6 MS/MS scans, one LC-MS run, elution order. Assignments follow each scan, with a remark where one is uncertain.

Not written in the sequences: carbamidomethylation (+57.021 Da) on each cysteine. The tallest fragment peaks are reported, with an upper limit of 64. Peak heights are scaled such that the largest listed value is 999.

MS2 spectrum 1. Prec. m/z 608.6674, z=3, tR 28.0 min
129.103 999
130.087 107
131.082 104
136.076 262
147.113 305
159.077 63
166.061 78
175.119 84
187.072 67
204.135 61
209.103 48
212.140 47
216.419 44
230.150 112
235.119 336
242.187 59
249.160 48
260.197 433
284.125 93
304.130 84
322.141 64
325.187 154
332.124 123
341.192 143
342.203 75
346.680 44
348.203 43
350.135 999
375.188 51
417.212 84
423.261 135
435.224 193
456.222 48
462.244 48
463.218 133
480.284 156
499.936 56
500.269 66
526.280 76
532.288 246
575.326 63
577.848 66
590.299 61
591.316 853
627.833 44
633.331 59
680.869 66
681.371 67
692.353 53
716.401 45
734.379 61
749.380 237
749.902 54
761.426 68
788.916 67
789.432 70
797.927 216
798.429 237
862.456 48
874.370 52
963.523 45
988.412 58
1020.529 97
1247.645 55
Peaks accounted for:
y1+ +K	147.113
y2+ +G	204.135
y3+ +H	341.192
y4+ +D	456.222
y6+ +HV	692.353
y6++	346.680
y7+ +G	749.380
y7++	375.188
y8+ +I	862.456
y10+ +GT	1020.529
y12+ +NI	1247.645
y13++ +I	680.869
y14+++ +H	499.936
y15++ +P	797.927
y15+++	532.288
b2+ +TK	230.150
y1-H2O+	129.103
y1-NH3+	130.087
y15-H2O++	788.916
b2-H2O+	212.140
y14+++ isotope	500.269
y13++ isotope	681.371
y15++ isotope	798.429
Best hit: TKPHINIGTIGHVDHGK
Confidence: near certain
Alternative assignments: none
Modified residues: none
Error: +0.1 ppm
Share of listed intensity explained: 38%

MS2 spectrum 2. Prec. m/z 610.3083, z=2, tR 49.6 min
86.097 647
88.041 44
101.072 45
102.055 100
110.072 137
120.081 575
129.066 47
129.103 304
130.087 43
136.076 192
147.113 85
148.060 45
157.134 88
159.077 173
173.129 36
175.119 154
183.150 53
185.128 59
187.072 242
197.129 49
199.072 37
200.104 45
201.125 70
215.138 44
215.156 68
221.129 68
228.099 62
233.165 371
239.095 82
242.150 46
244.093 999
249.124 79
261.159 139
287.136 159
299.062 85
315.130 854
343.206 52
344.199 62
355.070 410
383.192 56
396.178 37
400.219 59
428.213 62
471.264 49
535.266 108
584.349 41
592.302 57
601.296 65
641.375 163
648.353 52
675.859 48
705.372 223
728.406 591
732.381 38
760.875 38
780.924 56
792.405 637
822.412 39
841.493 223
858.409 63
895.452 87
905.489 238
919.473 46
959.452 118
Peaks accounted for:
y1+ +R	175.119
y4+ +NVM(ox)	535.266
y5+ +L	648.353
y6+ +G	705.372
y7+ +S	792.405
y8+ +I	905.489
b2+ +DA	187.072
b3+ +G	244.093
b4+ +A	315.130
b5+ +I	428.213
y4-CH4SO+	471.264
y5-CH4SO+	584.349
y6-CH4SO+	641.375
y7-CH4SO+	728.406
y8-CH4SO+	841.493
a1+	88.041
a2+	159.077
a4+	287.136
a5+	400.219
int. AG-CO	101.072
int. AG	129.066
int. AI-CO	157.134
int. IS-CO	173.129
int. AI	185.128
int. AGA	200.104
int. IS	201.125
int. GAI	242.150
imm L/I	86.097
Best hit: DAGAISGLNVM(ox)R
Confidence: near certain
Alternative assignments: none
Modified residues: oxidation on M11
Error: -0.5 ppm
Share of listed intensity explained: 61%

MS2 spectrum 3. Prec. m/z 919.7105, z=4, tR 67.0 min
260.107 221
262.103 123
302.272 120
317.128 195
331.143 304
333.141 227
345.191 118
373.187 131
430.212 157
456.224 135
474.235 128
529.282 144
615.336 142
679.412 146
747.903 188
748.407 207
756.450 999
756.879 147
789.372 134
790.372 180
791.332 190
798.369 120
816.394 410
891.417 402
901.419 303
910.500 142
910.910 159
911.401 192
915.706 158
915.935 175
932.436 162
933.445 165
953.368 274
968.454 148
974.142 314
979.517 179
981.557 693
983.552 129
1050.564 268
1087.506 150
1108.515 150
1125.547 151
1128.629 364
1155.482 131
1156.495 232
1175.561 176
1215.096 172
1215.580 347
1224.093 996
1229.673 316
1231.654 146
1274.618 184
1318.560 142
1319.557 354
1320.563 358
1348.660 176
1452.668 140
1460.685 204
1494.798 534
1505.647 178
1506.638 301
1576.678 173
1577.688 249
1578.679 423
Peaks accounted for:
y5+	679.412
y8+ +NAD	979.517
y9+ +A	1050.564
y13+	1494.798
y13++	747.903
y20++	1175.561
y21++ +P	1224.093
y21+++	816.394
y22++ +T	1274.618
y26++	1460.685
y26+++	974.142
b7+	756.450
b9+ +PG	910.500
b10+ +A	981.557
b11+ +F	1128.629
b12+ +T	1229.673
b12++	615.336
b22+++	789.372
y21-H2O++	1215.096
y21-NH3++	1215.580
int. CGV	317.128
int. ICG	331.143
int. PGAF	373.187
int. VICG	430.212
int. PGAFT	474.235
y13++ isotope	748.407
Best hit: KVVICGVPGAFTPTCDDNHLPSFIANADKFKEK
Confidence: very likely
Alternative assignments: none
Modified residues: only the fixed ones
Error: -2.6 ppm
Share of listed intensity explained: 52%

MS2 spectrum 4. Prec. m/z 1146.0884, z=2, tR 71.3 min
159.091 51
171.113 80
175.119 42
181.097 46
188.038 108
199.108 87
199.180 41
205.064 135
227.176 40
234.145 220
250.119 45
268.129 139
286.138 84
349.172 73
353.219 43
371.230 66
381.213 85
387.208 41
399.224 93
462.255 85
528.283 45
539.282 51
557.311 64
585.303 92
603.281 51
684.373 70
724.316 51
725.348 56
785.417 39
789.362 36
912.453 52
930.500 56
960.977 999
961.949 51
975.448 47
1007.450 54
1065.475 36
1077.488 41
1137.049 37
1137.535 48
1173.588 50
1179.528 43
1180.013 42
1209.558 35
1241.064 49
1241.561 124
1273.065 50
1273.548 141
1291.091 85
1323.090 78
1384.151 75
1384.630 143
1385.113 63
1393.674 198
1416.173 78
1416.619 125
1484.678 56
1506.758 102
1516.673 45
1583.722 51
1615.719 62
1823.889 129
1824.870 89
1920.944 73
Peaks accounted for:
y1+ +R	175.119
y9+	930.500
y11+ +NE	1173.588
y13+ +GY	1393.674
y14+ +I	1506.758
y17+ +PGY	1823.889
y17++	912.453
y18+ +P	1920.944
y18++	960.977
b2+ +LI	227.176
b4+ +GS	371.230
b8+	785.417
b4-H2O+	353.219
a2+	199.180
int. PPGYI	528.283
int. PPGYIG	585.303
Best hit: LIGSPPGYIGYNEGGQLTEAVR
Confidence: very likely
Alternative assignments: none
Modified residues: none
Error: +1.3 ppm
Share of listed intensity explained: 37%

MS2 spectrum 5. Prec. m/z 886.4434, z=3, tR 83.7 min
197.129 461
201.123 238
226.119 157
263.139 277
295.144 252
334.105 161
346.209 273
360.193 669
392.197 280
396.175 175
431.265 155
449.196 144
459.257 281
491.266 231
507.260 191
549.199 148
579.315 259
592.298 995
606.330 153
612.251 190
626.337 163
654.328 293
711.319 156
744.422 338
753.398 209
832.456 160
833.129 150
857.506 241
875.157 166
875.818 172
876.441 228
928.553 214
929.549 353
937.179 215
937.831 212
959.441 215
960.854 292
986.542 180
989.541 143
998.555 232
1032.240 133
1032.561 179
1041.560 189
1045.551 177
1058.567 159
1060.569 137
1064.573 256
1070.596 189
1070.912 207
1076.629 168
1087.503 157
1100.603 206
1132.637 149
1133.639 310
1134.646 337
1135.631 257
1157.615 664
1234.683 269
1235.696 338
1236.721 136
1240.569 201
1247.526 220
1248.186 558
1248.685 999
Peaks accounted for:
y8+	876.441
y9+ +I	989.541
y10+ +A	1060.569
y11+ +P	1157.615
y11++	579.315
b10+	1240.569
y18-H2O++	986.542
Best hit: LYMMEKDESLLFPAINVNDSVTK
Confidence: toss-up
Alternative assignments: none

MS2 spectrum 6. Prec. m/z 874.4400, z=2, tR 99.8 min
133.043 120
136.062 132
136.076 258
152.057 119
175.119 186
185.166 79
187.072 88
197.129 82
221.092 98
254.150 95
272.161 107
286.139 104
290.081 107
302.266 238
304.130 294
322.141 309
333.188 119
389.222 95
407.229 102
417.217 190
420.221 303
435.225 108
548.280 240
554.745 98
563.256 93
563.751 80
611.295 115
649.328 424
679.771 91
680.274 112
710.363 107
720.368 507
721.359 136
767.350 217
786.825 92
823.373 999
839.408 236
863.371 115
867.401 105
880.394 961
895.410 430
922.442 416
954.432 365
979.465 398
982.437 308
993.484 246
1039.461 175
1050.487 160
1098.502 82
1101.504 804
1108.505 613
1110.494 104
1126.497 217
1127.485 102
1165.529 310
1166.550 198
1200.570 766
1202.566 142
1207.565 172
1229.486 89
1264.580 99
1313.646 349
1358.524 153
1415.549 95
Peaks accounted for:
y1+ +R	175.119
y5+	611.295
y6+ +V	710.363
y7+ +E	839.408
y8+ +D	954.432
y9+ +F	1101.504
y10+ +V	1200.570
y11+ +L	1313.646
b2+ +YG	221.092
b3+ +T	322.141
b4+ +L	435.225
b3-H2O+	304.130
b4-H2O+	417.217
a4+	407.229
int. GTL-H2O	254.150
int. GTL	272.161
imm Y	136.076
Best hit: YGTLLVFDEVMTGFR
Confidence: near certain
Alternative assignments: none
Modified residues: none
Error: +0.2 ppm
Share of listed intensity explained: 30%

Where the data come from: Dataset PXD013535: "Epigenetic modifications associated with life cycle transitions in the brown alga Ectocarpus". The material is from Ectocarpus siliculosus. Experimental condition: strain: Ec32; material: histones from isolated nuclei; extract: acid-extracted histones, SDS-PAGE gel band, protease digest. Protease: trypsin. Recorded with HCD fragmentation (instrument: Q Exactive HF-X).